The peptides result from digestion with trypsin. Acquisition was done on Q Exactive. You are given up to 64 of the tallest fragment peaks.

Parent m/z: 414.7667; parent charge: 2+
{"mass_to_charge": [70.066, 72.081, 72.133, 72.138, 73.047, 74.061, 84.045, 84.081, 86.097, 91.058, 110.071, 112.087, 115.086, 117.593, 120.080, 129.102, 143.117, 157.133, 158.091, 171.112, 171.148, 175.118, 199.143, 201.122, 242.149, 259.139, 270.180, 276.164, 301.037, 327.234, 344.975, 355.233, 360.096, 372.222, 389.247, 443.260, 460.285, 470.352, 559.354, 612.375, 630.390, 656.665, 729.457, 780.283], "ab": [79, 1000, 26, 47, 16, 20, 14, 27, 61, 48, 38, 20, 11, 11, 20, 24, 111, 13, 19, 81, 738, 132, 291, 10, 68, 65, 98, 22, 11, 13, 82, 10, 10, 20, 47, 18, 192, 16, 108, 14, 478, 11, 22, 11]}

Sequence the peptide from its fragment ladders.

In neutral form, the 2+ precursor at m/z 414.7667 has a mass of 827.519 Da.

y ladder as read from the C-terminus, with water plus a proton (19.018) as the base:
y1 175.118: +156.100 = R
y2 276.164: +101.046 = T
y3 389.247: +113.083 = L/I
y4 460.285: +71.038 = A
y5 559.354: +99.069 = V
y6 630.390: +71.036 = A
y7 729.457: +99.067 = V
Going from the last y ion to the whole peptide (MH+): 99.07 = V

Here is the b series, read from the N-terminus and starting from a proton (1.007):
b2 199.143: +198.136 = a mass that would fit V + V
b3 270.180: +71.037 = A

Match: VVAVALTR, calculated mass 827.523 Da. Caveat: nothing in these steps tells L from I.

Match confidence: 0.99
Fragment ions:
imm(V): 72.081
imm(T): 74.061
imm(L/I): 86.097
imm(R-NH3): 112.087
internal VA-CO: 143.117
y1-NH3: 158.091
internal VA: 171.112
a2: 171.148
y1: 175.118
b2: 199.143
internal AVA: 242.149
y2-NH3: 259.139
b3: 270.180
y2: 276.164
internal AVAL: 355.233
y3-NH3: 372.222
y3: 389.247
y4-NH3: 443.260
y4: 460.285
y5: 559.354
y6-H2O: 612.375
y6: 630.390
y7: 729.457